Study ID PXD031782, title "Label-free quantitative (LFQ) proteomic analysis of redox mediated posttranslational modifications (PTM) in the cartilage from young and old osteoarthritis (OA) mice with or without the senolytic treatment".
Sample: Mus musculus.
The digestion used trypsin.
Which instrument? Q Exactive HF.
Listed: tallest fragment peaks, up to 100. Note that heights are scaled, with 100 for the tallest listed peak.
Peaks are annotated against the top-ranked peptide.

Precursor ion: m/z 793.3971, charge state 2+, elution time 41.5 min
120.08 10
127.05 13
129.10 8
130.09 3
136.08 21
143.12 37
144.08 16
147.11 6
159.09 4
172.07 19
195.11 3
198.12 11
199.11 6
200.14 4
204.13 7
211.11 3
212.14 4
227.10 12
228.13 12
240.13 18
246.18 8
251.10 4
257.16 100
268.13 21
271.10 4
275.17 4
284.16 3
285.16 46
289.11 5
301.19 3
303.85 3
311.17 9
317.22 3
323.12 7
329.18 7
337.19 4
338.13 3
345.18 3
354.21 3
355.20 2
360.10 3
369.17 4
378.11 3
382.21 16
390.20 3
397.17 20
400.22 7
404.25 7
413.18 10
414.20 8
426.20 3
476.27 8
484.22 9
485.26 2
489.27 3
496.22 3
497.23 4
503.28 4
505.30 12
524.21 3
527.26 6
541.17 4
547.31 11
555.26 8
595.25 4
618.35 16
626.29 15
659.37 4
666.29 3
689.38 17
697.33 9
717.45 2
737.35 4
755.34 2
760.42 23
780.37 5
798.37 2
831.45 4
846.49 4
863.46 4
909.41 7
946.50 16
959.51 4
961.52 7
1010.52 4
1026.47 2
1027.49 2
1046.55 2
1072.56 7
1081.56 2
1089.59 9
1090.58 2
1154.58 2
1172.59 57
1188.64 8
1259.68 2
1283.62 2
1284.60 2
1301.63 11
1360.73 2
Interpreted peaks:
  129.10 y1-H2O
  130.09 y1-NH3
  144.08 a1
  147.11 y1
  159.09 imm W
  172.07 b1
  199.11 int. EP-CO
  227.10 int. EP
  246.18 y2
  257.16 a2
  268.13 b2-NH3
  285.16 b2
  397.17 b3-NH3
  413.18 int. PEW
  414.20 b3
  476.27 y4
  484.22 int. PEWA
  547.31 y5
  555.26 int. PEWAA
  618.35 y6
  626.29 int. PEWAAA
  689.38 y7
  760.42 y8
  946.50 y9
  1154.58 y11-H2O
  1172.59 y11
  1283.62 y12-H2O
  1284.60 y12-NH3
  1301.63 y12
Peptide: (+57.02)-NLEPEWAAAATEVK, probability 75%